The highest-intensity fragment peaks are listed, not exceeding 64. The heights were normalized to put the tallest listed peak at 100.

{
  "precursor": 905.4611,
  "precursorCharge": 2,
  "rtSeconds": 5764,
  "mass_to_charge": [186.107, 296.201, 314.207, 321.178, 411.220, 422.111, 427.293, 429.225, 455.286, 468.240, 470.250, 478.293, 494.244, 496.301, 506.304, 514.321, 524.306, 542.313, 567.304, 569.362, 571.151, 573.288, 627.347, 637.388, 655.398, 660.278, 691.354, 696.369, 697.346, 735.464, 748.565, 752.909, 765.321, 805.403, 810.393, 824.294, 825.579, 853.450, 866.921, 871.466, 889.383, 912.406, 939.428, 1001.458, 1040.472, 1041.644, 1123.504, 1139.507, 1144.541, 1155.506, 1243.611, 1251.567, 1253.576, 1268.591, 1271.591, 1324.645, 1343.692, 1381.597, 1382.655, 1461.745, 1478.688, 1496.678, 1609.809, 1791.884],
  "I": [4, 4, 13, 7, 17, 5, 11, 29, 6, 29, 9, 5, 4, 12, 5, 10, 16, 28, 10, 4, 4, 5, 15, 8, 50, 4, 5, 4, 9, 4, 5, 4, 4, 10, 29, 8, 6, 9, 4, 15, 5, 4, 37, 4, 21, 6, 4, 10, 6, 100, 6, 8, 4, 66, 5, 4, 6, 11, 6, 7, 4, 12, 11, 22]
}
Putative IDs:
- SLLDLLDTENEVFSSK: confident, 99%
PTMs: none; Formula: C79H128N18O30; Calculated mass: 1808.9044 Da; Precursor mass error: +1.8 ppm; Explained intensity: 71%; Cleavages seen: 12 of 15; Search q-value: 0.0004; Precursor neutral mass: 1808.908 Da; Order not shown by the fragments: S1-L2, S14-K16
Fragment ions: 321.178: y3; 468.240: y4; 567.304: y5; 696.369: y6; 810.393: y7; 939.428: y8; 1040.472: y9; 1155.506: y10; 1268.591: y11; 691.354: y12++; 1496.678: y13; 1609.809: y14; 805.403: y14++; 314.207: b3; 429.225: b4; 542.313: b5; 655.398: b6; 871.466: b8; 1243.611: b11; 1251.567: y11-NH3; 1478.688: y13-H2O; 296.201: b3-H2O; 411.220: b4-H2O; 524.306: b5-H2O; 637.388: b6-H2O; 853.450: b8-H2O; 1324.645: b12-H2O; 514.321: a5; 455.286: internal LLDL

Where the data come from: The protease here was trypsin. MS instrument: timsTOF Pro.